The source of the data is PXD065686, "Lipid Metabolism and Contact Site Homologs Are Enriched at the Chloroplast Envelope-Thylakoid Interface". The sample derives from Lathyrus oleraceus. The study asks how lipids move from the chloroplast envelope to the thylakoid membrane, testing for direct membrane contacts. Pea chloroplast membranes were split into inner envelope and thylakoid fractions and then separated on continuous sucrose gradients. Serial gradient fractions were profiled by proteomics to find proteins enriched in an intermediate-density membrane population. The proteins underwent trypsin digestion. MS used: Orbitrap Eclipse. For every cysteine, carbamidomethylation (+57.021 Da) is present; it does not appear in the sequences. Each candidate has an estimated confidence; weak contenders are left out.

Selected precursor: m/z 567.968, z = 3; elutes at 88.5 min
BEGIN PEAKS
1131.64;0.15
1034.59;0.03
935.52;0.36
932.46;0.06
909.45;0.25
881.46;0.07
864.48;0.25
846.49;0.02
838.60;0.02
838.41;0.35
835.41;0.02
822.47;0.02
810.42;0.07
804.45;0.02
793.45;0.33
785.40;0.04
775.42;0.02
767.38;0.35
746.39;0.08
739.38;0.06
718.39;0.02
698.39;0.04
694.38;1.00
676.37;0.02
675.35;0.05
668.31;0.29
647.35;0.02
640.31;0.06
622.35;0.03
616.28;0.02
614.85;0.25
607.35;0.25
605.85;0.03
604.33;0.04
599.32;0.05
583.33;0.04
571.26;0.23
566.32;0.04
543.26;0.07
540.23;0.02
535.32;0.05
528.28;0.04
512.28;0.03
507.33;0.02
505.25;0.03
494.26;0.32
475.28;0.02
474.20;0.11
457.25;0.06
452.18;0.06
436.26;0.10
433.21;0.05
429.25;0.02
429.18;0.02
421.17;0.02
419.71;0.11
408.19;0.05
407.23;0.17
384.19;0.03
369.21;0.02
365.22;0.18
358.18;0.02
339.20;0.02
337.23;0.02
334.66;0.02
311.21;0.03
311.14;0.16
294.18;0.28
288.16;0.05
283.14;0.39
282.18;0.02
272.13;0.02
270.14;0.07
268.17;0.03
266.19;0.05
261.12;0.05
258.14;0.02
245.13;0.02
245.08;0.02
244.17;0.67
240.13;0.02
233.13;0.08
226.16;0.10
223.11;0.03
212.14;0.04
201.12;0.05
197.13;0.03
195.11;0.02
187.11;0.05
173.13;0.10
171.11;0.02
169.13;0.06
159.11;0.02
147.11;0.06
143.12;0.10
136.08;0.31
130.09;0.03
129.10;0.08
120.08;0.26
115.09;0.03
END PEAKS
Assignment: FYYPPVAAVSISYPK
Certainty: 0.99
Mods: none | Calculated monoisotopic mass: 1700.8814 Da | Intensity explained: 86% | Backbone bonds with an ion: 13 of 14 | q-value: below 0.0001 | Protein match: Protoporphyrinogen oxidase (KIW84_064321, A0A9D5A5Z7) | Location: 368-382 | Measured neutral mass: 1700.882 Da | Order taken from the database: F1-Y2
Fragment annotation:
- 147.11: y1
- 244.17: y2
- 407.23: y3
- 494.26: y4
- 607.35: y5
- 694.38: y6
- 793.45: y7
- 864.48: y8
- 935.52: y9
- 1034.59: y10
- 1131.64: y11
- 566.32: y11^2
- 614.85: y12^2
- 311.14: b2
- 474.20: b3
- 571.26: b4
- 668.31: b5
- 767.38: b6
- 838.41: b7
- 909.45: b8
- 129.10: y1-18
- 130.09: y1-17
- 226.16: y2-18
- 676.37: y6-18
- 605.85: y12-18^2
- 283.14: a2
- 543.26: a4
- 640.31: a5
- 739.38: a6
- 810.42: a7
- 881.46: a8
- 143.12: VA-28 internal
- 159.11: VS-28 internal
- 169.13: PV-28 internal
- 171.11: VA internal
- 173.13: SI-28 internal
- 187.11: VS internal
- 195.11: PP internal
- 197.13: PV internal
- 201.12: SI internal
- 233.13: YP-28 internal
- 240.13: AVS-18 internal
- 258.14: AVS internal
- 261.12: YP internal
- 268.17: PVA internal
- 270.14: SIS-18 internal
- 288.16: SIS internal
- 294.18: PPV internal
- 339.20: PVAA internal
- 358.18: YPP internal
- 365.22: PPVA internal
- 436.26: PPVAA internal
- 457.25: YPPV internal
- 535.32: PPVAAV internal
- 120.08: imm(F)
- 136.08: imm(Y)